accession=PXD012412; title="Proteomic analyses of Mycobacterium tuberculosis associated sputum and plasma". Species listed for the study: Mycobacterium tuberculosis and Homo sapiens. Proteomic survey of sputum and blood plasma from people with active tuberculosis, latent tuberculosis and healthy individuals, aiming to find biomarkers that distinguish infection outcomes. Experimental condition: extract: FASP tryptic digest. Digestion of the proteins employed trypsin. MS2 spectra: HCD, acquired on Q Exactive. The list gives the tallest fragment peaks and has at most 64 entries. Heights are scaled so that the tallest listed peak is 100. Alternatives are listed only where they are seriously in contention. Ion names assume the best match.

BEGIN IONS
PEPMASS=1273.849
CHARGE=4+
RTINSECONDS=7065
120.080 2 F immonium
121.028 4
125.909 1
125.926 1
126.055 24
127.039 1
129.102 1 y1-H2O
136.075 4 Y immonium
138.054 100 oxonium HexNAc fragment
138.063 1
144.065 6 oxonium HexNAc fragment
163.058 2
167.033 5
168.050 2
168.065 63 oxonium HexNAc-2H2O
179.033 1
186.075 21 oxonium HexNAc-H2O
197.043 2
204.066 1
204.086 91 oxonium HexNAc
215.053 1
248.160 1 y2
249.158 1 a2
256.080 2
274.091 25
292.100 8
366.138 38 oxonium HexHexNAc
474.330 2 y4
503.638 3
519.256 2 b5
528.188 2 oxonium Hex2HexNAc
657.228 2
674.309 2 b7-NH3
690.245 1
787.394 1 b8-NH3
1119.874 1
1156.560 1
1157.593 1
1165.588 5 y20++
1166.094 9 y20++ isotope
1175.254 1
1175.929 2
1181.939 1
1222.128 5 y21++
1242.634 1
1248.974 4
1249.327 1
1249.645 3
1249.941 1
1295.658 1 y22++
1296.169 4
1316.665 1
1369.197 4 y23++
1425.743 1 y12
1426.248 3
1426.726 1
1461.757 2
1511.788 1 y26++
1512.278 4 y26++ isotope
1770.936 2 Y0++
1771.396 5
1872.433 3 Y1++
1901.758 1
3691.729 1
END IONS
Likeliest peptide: YLGNATAIFFLPDEGKLQHLENELTHDIITK carrying about 1550 Da of N-glycan of unsettled composition, taking the precursor as the M+2 isotope peak, probability 90%